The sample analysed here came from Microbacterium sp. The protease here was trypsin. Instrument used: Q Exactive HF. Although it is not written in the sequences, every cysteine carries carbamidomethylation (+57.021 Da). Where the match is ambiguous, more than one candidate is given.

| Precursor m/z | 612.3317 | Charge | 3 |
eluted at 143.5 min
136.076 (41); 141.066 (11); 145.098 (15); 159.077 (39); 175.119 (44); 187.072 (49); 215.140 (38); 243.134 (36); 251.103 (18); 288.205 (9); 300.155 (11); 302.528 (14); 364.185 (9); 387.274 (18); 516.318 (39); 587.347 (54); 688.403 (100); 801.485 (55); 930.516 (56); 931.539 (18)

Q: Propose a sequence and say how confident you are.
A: GELESYLIEITAEVLR 99%

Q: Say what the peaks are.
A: y1 175.12, y2 288.21, y3 387.27, y4 516.32, y5 587.35, y6 688.40, y7 801.49, y8 930.52, b2 187.07, b3 300.16, a2 159.08, int(IT) 215.14, int(EL) 243.13, int(SY) 251.10, int(SYL) 364.19, immonium Y 136.08

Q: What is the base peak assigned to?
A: Identity of m/z 688.403: y6 - the last 6 residues (TAEVLR), charge 1+.

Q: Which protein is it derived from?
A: 6-phosphogluconate dehydrogenase, decarboxylating (DC432_08970, A0A2T7WGL4, Microbacterium testaceum), residues 274 to 289; number of other genes with the same peptide: 4.